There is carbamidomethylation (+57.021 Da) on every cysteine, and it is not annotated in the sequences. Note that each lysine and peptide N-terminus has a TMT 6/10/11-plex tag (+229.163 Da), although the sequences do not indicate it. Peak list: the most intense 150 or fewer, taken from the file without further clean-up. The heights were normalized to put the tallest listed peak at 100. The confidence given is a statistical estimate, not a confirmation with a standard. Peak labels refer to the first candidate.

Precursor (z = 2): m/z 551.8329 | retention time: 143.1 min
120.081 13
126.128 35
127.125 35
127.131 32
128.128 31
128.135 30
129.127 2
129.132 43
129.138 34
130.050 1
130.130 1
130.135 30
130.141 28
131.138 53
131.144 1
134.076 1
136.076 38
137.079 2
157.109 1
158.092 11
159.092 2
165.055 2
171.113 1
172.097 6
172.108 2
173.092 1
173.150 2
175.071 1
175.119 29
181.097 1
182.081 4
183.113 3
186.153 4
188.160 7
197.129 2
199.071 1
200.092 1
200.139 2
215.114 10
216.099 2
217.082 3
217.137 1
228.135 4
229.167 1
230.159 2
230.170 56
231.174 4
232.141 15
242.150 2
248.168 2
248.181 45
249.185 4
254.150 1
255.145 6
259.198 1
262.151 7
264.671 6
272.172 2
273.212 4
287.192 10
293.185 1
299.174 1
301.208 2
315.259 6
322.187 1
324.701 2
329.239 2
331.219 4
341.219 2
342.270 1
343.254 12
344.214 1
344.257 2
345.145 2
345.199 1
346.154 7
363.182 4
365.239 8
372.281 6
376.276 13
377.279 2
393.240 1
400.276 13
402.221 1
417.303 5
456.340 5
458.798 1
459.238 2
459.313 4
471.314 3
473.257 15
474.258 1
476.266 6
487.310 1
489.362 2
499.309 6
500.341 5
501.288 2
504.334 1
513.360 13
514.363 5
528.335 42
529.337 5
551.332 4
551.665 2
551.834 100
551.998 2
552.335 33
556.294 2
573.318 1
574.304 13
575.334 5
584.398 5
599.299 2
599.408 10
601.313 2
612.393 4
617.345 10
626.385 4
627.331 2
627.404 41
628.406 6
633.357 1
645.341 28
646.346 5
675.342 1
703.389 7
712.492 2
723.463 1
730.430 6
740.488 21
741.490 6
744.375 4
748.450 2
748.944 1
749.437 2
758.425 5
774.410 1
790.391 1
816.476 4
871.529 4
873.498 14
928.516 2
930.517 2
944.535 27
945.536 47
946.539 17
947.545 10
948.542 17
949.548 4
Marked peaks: {"175.119": "y1 +R", "232.141": "y2 +G", "363.182": "y3 +M", "476.266": "y4 +L", "575.334": "y5 +V", "703.389": "y6 +Q", "816.476": "y7 +L", "287.192": "b1 +G", "400.276": "b2 +L", "528.335": "b3 +Q", "627.404": "b4 +V", "740.488": "b5 +L", "871.529": "b6 +M", "157.109": "y1-18", "158.092": "y1-17", "215.114": "y2-17", "346.154": "y3-17", "459.238": "y4-17", "723.463": "b5-17", "259.198": "a1", "372.281": "a2", "500.341": "a3", "599.408": "a4", "712.492": "a5", "551.834": "precursor(2+)", "341.219": "LQV internal", "230.170": "intact tag", "126.128": "reporter", "127.125": "reporter", "127.131": "reporter", "128.128": "reporter", "128.135": "reporter", "129.127": "reporter", "129.132": "reporter", "129.138": "reporter", "130.130": "reporter", "130.135": "reporter", "130.141": "reporter", "131.138": "reporter", "131.144": "reporter", "231.174": "intact tag+i", "529.337": "b3+i", "552.335": "precursor(2+)+i", "628.406": "b4+i", "741.490": "b5+i"}
Candidates, best first:
1) GLQVLMGR	99%
Precursor error: -1.7 ppm; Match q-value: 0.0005; Observed mass: 1101.651 Da; Stretches of unproven order: none

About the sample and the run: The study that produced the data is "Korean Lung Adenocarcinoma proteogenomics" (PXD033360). Organism of origin: Homo sapiens. Sample conditions: material: lung tissue; clinical group: never-smoker lung adenocarcinoma without EGFR or ALK alteration; extract: tryptic peptides, high-pH reversed-phase fraction, global proteome; fraction: 23. Digestion of the proteins employed trypsin. Precursors were fragmented using HCD; instrument: Q Exactive.